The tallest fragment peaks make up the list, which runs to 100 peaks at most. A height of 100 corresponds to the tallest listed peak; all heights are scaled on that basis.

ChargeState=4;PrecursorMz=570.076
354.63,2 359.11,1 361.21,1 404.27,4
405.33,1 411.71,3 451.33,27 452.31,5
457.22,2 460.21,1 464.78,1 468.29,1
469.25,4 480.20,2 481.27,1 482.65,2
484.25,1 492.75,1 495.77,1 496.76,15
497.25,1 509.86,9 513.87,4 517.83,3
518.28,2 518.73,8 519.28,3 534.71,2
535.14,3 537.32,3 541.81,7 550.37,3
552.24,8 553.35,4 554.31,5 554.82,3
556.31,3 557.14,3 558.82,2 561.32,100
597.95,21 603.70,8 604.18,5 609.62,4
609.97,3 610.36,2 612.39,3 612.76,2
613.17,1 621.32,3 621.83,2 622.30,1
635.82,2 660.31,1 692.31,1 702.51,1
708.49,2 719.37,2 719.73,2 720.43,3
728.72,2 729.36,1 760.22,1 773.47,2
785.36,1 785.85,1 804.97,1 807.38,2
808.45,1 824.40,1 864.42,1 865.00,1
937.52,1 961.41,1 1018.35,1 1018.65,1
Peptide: (tmtpro)-VYPGTDVAYWIGTVK(tmtpro) - fairly confident, 90%
Molecular formula: C96[13C]14H167N19[15N]4O28; Calculated mass: 2276.2702 Da; Intensity explained: 19%; Bonds covered: 5 of 14; Observed mass: 2276.275 Da
Peaks accounted for:
  404.27 b1
  405.33 b1 iso1
  451.33 y1
  452.31 y1 iso1
  509.86 b7-H2O++
  518.73 b7++
  550.37 y2
  554.31 b8++
  621.32 y8++

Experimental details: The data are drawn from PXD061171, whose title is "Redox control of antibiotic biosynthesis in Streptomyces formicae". Taxon: Streptomyces formicae. Protease: trypsin. Peptides were fragmented with CID and the spectra were recorded on Orbitrap Eclipse. Fragment tolerance: 0.5 m/z.